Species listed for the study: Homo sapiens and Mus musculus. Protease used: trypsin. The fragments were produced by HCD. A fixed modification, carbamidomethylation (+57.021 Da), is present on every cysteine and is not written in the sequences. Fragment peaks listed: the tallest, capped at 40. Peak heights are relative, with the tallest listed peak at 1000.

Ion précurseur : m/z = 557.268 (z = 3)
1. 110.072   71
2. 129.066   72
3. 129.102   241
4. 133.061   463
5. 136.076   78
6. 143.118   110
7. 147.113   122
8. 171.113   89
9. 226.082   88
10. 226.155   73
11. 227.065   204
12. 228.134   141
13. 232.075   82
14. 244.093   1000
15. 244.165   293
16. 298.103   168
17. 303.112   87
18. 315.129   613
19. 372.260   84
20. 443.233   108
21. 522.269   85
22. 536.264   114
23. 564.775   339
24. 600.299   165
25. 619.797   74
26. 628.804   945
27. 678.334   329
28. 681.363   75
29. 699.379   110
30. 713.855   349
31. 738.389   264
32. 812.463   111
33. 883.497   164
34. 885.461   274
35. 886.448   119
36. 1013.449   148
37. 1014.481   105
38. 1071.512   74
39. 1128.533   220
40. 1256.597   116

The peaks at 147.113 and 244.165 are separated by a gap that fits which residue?
Between the peaks lies a gap of 97.052, matching proline (P), for which the residue mass is 97.053.

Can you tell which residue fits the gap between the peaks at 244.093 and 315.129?
The spacing of 71.036 matches alanine (A), whose residue mass is 71.037.

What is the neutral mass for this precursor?
Subtract 1.00728 from the m/z and multiply the result by 3: 1668.782 Da.

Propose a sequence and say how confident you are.
DQAVGAGGEFGGHDKPK
Estimated probability: 0.99

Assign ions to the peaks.
mz,ion
244.093,b2
628.804,y13(2+)
315.129,b3
713.855,y15(2+)
564.775,y11(2+)
678.334,y14(2+)
244.165,y2
885.461,y8
738.389,y7
129.102,y1-18
1128.533,y11
227.065,b2-17
298.103,b3-17
600.299,y12(2+)
228.134,internal AVG
147.113,y1
1256.597,y13
536.264,y10(2+)
143.118,internal AV-28
443.233,y8(2+)
171.113,internal AV
226.082,b2-18
372.260,y3
681.363,y6
619.797,y13-18(2+)
1071.512,y10
226.155,y2-18
129.066,internal GA
110.072,imm. H

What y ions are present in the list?
y1, y2, y3, y6, y7, y8, y10, y11, y12, y13, y14 and y15.

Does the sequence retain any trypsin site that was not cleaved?
It has none.

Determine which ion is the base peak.
The peak at m/z 244.093 belongs to b2, i.e. the first 2 residues (DQ), charge 1+.

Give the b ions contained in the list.
b2 and b3.